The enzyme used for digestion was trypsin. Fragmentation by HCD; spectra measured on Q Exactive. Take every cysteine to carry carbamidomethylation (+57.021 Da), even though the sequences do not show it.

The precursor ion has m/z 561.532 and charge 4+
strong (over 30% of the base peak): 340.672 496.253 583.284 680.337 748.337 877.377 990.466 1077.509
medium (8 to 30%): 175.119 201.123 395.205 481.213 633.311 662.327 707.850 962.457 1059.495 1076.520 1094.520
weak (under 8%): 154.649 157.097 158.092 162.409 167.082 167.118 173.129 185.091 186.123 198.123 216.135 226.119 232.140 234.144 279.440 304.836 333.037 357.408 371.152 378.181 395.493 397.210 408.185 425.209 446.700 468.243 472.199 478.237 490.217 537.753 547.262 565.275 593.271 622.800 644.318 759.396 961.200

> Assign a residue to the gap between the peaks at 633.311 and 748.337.
The gap is 115.026, which matches aspartate (D), residue mass 115.027.

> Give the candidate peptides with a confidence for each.
1. RFGGSQDELSKGSTLPSTYGR (prob. 0.99)

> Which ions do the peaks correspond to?
y6: 680.337
y5: 583.284
b8: 877.377
b7: 748.337
y6 2+: 340.672
y4: 496.253
b9: 990.466
y6-H2O: 662.327
int. LS: 201.123
y3: 395.205
b10-H2O: 1059.495
b6: 633.311
y1: 175.119
b12-H2O 2+: 622.800
y5-H2O: 565.275
int. LS-CO: 173.129
int. SK: 216.135
y4-H2O: 478.237
y2: 232.140
int. PS: 185.091
y1-NH3: 158.092
y3-NH3: 378.181
int. SK-H2O: 198.123
y7 2+: 397.210
int. KG: 186.123
int. PS-H2O: 167.082
int. PS-CO: 157.097

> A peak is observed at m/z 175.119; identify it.
Identity of m/z 175.119: y1 - the last residue (R), charge 1+.